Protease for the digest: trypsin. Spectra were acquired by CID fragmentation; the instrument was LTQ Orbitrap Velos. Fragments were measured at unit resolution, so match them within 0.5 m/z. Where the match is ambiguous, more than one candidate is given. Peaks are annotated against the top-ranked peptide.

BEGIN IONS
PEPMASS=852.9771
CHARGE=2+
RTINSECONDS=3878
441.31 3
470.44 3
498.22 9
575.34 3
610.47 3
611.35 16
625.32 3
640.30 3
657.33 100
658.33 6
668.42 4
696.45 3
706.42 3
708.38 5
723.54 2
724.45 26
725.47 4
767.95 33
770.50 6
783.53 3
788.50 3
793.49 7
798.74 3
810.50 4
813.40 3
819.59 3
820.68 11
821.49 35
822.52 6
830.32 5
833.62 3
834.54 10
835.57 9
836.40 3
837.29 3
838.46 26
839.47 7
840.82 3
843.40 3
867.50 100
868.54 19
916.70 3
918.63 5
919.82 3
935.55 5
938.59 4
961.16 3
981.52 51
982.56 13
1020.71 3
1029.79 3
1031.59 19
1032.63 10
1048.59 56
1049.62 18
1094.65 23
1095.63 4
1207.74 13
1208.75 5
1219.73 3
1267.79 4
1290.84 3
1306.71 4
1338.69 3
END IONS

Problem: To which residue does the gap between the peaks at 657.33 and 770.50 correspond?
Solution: Observed 113.17, residue mass 113.08, matched to leucine or isoleucine (L/I).

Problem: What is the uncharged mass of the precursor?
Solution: From (m/z − 1.00728) × 2 we get 1703.940 Da.

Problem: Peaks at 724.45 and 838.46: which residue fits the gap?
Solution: That is a gap of 114.01, so it matches asparagine (N) (residue mass 114.04).

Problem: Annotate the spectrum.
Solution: b(5) (498.22), b(6) (611.35), y(6)-NH3 (640.30), y(6) (657.33), y(6) M+1 (658.33), a(7) (696.45), b(7)-H2O (706.42), b(7) (724.45), b(7) M+1 (725.47), y(14)^2+ (767.95), y(7) (770.50), a(8) (810.50), b(8)-NH3 (821.49), b(8)-NH3 M+1 (822.52), b(8) (838.46), b(8) M+1 (839.47), y(8) (867.50), y(8) M+1 (868.54), b(9) (935.55), y(9) (981.52), y(9) M+1 (982.56), b(10)-NH3 (1031.59), b(10)-NH3 M+1 (1032.63), b(10) (1048.59), b(10) M+1 (1049.62), y(10) (1094.65), y(10) M+1 (1095.63), y(11) (1207.74), y(11) M+1 (1208.75), y(12) (1306.71)

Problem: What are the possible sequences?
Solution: GLPMVILNPIPGQEAR
Reliability: very strong

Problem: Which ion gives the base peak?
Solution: Ion y(8) is the peak at m/z 867.50: the last 8 residues (PIPGQEAR), charge 1+.

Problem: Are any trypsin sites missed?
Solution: Zero.

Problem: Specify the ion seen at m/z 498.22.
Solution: The identity of the m/z 498.22 peak is b(5): the first 5 residues (GLPMV), charge 1+.

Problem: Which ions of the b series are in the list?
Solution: b5, b6, b7, b8, b9 and b10.